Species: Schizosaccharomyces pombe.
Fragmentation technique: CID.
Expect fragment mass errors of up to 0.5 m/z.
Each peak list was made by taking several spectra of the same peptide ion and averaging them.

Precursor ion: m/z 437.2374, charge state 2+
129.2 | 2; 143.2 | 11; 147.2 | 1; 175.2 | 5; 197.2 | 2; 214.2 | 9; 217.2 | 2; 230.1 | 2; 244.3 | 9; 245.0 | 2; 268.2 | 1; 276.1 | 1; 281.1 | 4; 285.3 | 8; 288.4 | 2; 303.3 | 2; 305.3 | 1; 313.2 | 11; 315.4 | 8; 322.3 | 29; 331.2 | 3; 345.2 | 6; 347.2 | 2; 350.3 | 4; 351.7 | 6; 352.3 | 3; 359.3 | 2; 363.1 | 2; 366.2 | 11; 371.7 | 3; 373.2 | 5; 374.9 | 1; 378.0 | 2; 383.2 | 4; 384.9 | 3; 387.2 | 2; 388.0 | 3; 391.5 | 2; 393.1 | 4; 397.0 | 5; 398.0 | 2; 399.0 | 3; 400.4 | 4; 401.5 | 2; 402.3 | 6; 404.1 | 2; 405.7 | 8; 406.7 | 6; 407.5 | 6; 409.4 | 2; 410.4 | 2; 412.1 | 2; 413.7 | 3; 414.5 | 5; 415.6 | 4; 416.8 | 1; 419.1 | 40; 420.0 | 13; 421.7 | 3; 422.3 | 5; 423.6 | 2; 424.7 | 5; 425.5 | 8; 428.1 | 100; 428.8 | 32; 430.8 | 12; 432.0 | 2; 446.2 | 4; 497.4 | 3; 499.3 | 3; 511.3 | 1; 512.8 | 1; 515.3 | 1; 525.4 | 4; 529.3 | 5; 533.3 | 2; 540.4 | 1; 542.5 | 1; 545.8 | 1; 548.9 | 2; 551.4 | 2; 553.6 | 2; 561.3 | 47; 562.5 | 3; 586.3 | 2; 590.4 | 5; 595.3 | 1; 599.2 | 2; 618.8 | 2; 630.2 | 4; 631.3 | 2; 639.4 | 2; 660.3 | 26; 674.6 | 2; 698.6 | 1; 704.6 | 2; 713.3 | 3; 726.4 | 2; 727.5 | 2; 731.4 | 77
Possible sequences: {"AAAVDTTPK": 0.99}
PTMs: none
Theoretical neutral mass: 872.4603 Da
Matched intensity: 32%
Source protein: UPF0588 membrane protein C20F10.02c (SPBC20F10.02c, O42972)
Residues: 4-12
Taxon: Schizosaccharomyces pombe
Assigned peaks:
- 244.3: y2
- 345.2: y3
- 446.2: y4
- 561.3: y5
- 660.3: y6
- 731.4: y7
- 366.2: y7++
- 143.2: b2
- 214.2: b3
- 313.2: b4
- 529.3: b6
- 630.2: b7
- 631.3: b7 M+1